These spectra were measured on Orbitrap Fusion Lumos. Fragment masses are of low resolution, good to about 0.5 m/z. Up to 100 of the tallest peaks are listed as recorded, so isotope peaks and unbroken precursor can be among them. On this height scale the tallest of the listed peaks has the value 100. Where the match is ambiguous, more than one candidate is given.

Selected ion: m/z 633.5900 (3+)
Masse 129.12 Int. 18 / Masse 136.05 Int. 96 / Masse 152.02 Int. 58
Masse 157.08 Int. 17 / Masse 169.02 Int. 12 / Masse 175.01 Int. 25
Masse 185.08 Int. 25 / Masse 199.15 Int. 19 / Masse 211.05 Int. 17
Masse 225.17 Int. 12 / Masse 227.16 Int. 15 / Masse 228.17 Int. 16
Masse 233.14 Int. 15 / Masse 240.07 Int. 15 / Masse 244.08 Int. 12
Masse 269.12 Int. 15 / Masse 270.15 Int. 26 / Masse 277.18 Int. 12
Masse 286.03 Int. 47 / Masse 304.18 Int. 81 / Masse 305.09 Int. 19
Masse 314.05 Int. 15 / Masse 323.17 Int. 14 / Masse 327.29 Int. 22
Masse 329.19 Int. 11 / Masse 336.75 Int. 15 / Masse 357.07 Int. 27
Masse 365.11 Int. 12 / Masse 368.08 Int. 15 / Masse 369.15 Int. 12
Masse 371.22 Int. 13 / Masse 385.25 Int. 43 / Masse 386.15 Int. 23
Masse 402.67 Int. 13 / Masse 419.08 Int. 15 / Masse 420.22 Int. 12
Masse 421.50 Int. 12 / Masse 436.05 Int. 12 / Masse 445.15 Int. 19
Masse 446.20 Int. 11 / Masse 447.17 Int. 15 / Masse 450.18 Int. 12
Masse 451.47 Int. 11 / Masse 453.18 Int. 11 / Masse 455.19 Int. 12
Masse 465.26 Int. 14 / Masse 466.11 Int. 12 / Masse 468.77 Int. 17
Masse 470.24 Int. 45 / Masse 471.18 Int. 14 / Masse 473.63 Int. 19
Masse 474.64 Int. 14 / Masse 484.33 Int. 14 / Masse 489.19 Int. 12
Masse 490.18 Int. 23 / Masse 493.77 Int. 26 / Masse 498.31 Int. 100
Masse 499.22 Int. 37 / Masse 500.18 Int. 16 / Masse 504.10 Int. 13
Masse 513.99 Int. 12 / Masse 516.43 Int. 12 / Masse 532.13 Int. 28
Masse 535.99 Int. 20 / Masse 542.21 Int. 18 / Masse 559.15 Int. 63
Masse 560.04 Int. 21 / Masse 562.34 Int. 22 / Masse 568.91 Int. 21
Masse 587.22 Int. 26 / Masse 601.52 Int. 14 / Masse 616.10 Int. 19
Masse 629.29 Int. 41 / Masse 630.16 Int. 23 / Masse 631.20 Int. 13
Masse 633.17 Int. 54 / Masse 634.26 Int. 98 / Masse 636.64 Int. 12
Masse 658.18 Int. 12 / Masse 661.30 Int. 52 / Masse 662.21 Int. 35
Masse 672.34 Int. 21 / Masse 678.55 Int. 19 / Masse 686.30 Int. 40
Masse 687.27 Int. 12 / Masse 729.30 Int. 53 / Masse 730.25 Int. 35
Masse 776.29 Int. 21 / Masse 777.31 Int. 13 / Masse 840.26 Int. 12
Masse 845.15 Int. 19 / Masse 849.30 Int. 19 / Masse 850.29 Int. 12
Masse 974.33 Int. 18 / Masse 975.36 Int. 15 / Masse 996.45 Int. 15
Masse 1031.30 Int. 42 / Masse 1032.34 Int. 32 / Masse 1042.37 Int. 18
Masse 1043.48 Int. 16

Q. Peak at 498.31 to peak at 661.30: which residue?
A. The distance between the peaks is 162.99, which fits the residue mass of tyrosine (Y), 163.06.

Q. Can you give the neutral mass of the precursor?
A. 1897.748 Da, calculated as (m/z − 1.00728) × 3.

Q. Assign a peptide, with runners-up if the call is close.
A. REVLYDS(+79.97)EGLS(+79.97)ADER [99%]

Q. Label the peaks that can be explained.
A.
129.12	a1
136.05	immonium Y
157.08	y1-18
269.12	b2-17
286.03	b2
304.18	y2
385.25	b3
490.18	y4
498.31	b4
499.22	b4 13C
516.43	b9-98^2
562.34	y9^2
661.30	b5
672.34	y6-98

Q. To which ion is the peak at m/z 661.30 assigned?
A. That's b5 at m/z 661.30, in other words the first 5 residues (REVLY), charge 1+.

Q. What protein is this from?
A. Splicing factor, arginine/serine-rich 19 (Scaf1, Q5U4C3), residues 685 to 699.

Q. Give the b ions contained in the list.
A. b2, b3, b4 and b5.